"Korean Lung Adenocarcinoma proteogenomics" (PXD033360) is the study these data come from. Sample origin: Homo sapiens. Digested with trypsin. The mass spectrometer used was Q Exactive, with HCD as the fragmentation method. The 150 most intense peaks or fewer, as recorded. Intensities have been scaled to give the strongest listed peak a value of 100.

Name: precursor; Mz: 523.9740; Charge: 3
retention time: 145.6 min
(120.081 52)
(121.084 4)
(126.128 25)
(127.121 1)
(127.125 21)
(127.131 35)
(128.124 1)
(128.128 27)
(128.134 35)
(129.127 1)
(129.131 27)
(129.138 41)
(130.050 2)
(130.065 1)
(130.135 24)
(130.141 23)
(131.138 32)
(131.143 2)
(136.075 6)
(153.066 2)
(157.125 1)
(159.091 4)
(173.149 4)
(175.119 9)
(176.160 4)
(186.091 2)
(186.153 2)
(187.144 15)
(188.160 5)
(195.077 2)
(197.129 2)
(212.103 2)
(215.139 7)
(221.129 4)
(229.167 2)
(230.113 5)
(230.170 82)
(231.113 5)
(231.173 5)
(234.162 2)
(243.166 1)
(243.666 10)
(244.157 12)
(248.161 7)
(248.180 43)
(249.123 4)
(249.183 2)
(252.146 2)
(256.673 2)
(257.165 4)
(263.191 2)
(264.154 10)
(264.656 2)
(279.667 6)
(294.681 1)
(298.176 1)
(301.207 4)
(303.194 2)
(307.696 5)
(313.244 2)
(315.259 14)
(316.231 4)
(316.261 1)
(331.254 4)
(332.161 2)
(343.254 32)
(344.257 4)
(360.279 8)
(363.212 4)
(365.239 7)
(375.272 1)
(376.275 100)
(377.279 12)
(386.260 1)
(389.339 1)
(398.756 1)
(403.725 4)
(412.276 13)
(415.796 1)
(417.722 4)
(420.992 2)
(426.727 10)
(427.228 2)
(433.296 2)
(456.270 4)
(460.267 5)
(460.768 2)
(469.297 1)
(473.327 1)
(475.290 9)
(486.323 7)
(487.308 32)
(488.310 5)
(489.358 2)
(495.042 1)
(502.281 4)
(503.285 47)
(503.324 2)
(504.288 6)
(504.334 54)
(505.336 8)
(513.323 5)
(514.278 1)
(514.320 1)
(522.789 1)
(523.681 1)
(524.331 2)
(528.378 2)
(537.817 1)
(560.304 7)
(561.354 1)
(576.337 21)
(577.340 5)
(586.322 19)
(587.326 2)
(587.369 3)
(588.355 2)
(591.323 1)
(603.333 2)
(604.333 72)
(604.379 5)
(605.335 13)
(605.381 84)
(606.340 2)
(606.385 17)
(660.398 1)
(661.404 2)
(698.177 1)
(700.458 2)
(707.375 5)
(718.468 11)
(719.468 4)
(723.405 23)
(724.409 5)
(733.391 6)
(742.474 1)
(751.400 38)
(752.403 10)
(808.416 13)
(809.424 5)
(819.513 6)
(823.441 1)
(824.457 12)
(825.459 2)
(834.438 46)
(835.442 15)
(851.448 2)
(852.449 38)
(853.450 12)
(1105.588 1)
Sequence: (+229.16)-LC(+57.02)TFTITQK(+229.16) - 99%
Formula: C65[13C]8H122N14[15N]2O19S
Monoisotopic mass: 1568.9002 Da
Mass error: -0.0 ppm
Backbone bonds with an ion: 8 of 8
Observed mass: 1568.900 Da
Explained peaks:
120.081 → imm F
121.084 → imm F iso1
126.128 → reporter ion
127.121 → reporter ion
127.125 → reporter ion
127.131 → reporter ion
128.124 → reporter ion
128.128 → reporter ion
128.134 → reporter ion
129.127 → reporter ion
129.131 → reporter ion
129.138 → reporter ion
130.135 → reporter ion
130.141 → reporter ion
131.138 → reporter ion
131.143 → reporter ion
187.144 → int. TI-CO
197.129 → int. TI-H2O
212.103 → int. TQ-H2O
215.139 → int. TI
221.129 → int. TF-CO
230.113 → int. TQ
230.170 → whole tag
231.113 → int. TF-H2O
231.173 → whole tag iso1
244.157 → y(2)-NH3++
249.123 → int. TF
294.681 → y(3)-NH3++
303.194 → y(3)++
315.259 → a(1)+
316.261 → a(1)+ iso1
343.254 → b(1)+
344.257 → b(1)+ iso1
376.275 → y(1)+
377.279 → y(1)+ iso1
475.290 → a(2)+
486.323 → y(2)-H2O+
487.308 → y(2)-NH3+
488.310 → y(2)-NH3+ iso1
503.285 → b(2)+
504.288 → b(2)+ iso1
504.334 → y(2)+
505.336 → y(2)+ iso1
576.337 → a(3)+
577.340 → a(3)+ iso1
586.322 → b(3)-H2O+
587.326 → b(3)-H2O+ iso1
587.369 → y(3)-H2O+
588.355 → y(3)-NH3+
604.333 → b(3)+
605.335 → b(3)+ iso1
605.381 → y(3)+
606.340 → b(3)+ iso2
606.385 → y(3)+ iso1
700.458 → y(4)-H2O+
718.468 → y(4)+
719.468 → y(4)+ iso1
723.405 → a(4)+
724.409 → a(4)+ iso1
733.391 → b(4)-H2O+
751.400 → b(4)+
752.403 → b(4)+ iso1
819.513 → y(5)+
824.457 → a(5)+
825.459 → a(5)+ iso1
834.438 → b(5)-H2O+
835.442 → b(5)-H2O+ iso1
852.449 → b(5)+
853.450 → b(5)+ iso1